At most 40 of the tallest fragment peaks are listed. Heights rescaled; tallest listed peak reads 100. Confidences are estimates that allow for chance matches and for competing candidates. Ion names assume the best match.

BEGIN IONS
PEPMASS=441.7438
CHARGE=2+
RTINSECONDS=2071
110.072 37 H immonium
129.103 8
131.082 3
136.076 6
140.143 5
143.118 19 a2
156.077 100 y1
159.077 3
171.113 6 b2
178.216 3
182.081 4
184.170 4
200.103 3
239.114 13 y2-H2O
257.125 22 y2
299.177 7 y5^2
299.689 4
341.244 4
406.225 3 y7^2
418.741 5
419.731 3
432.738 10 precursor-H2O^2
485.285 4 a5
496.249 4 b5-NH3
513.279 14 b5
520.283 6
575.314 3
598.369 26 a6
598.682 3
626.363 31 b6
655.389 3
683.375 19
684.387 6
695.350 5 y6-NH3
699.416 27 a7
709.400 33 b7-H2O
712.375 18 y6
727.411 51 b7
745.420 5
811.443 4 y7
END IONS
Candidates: {"AVDRAITH": "almost certain"}
PTMs: none; Theoretical neutral mass: 881.4719 Da; Share of listed intensity explained: 82%; Cleavages seen: 6 of 7; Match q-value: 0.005; Protein match: Heterogeneous nuclear ribonucleoprotein L (HNRNPL, P14866); Protein positions: 431-438; Protein's organism: Homo sapiens

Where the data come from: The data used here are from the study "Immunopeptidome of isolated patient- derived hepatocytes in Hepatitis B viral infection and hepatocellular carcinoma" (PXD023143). This one is from Homo sapiens. Conditions of this sample: extract: HLA-I bound peptides (immunoprecipitation). The peptides under study were measured in the absence of a protease digestion step. The instrument in this experiment was Orbitrap Fusion Lumos; ions were fragmented by HCD.